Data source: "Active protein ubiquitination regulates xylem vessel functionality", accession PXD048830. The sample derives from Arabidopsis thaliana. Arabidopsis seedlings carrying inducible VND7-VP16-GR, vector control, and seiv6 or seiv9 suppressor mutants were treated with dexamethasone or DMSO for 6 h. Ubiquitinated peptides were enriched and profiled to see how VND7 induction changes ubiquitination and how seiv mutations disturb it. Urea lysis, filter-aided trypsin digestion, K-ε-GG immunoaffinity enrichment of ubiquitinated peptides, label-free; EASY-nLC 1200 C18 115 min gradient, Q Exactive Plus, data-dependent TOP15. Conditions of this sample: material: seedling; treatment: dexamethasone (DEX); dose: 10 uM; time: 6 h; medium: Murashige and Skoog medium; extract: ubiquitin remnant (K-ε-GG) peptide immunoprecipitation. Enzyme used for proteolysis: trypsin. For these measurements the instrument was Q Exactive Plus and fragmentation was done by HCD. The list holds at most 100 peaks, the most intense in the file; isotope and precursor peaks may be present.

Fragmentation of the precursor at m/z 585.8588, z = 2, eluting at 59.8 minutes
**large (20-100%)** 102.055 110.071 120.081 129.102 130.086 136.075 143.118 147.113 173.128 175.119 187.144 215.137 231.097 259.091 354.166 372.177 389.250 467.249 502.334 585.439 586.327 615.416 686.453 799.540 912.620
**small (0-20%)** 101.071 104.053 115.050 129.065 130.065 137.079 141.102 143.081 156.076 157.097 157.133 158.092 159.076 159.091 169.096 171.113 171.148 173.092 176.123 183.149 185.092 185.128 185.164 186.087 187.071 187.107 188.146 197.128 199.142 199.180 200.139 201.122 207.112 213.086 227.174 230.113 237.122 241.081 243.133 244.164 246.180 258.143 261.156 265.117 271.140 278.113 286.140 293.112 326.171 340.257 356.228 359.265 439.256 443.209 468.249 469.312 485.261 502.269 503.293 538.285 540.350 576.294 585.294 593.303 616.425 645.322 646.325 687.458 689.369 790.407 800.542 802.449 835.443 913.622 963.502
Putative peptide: EEILALIK[GG]K
Probability correct: 0.99
Modifications: a diglycine remnant of ubiquitin on K8 | Theoretical neutral mass: 1169.7020 Da | Precursor error: +0.9 ppm | Intensity explained: 44% | Bonds covered: 7 of 8 | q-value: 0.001 | Measured neutral mass: 1169.703 Da
Ions assigned: y5 (686.453), b2 (259.091), y6 (799.540), y1-H2O (129.102), y4 (615.416), y2 (389.250), y3 (502.334), b3-H2O (354.166), y1 (147.113), b3 (372.177), a2 (231.097), a1 (102.055), y7 (912.620), y1-NH3 (130.086), b4-H2O (467.249), b2-H2O (241.081), y6 isotope (800.542), y5 isotope (687.458), b5-H2O (538.285), int(LIK[GG]) (469.312), y7 isotope (913.622), y4 isotope (616.425), b4 (485.261), int(ALIK[GG]) (540.350), b4-H2O isotope (468.249)